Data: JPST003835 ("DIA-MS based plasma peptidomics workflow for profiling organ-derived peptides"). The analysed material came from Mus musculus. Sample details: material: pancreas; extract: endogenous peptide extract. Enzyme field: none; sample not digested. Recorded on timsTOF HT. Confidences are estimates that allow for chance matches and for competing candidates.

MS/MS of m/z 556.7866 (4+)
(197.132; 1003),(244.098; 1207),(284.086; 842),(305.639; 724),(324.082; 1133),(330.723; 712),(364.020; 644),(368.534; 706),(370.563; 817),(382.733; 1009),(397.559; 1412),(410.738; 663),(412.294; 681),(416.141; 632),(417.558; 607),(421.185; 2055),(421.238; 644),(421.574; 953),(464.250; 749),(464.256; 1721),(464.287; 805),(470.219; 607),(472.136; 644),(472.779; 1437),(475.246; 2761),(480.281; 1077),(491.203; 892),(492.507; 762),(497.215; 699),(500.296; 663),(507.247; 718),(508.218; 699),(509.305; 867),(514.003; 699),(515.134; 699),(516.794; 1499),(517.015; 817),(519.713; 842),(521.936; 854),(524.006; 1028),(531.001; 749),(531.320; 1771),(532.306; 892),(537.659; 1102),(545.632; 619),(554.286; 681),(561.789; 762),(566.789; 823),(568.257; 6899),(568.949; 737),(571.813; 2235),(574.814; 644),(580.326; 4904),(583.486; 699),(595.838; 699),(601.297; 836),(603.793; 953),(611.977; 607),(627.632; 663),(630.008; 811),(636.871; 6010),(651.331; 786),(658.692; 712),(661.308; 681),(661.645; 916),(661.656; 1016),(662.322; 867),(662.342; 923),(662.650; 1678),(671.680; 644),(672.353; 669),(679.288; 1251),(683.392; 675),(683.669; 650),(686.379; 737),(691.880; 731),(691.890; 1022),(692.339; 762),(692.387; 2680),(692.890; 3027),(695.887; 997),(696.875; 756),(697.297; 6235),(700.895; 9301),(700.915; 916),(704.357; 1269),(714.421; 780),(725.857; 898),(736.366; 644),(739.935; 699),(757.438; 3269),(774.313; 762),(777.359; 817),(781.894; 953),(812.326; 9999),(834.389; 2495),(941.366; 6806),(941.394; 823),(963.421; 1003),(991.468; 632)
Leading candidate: LKGLLQRDHEAEGDSGKEEL [90%]
Modified residues: none; Matched intensity: 11%; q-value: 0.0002; Protein: Endoplasmic reticulum resident protein 27 (Erp27, Q9D8U3); Protein's organism: Mus musculus; Residues whose order the peaks leave open: G3-L4, L5-H9, S15-L20
Ion assignments: 662.34 (y6); 777.36 (y7); 834.39 (y8); 963.42 (y9); 661.66 (y18(3+)); 704.36 (y19(3+)); 412.29 (b4); 531.32 (b9(2+)); 595.84 (b10(2+)); 397.56 (b10(3+)); 421.24 (b11(3+)); 695.89 (b12(2+)); 464.25 (b12(3+)); 781.89 (b14(2+)); 421.57 (b11(3+)+i)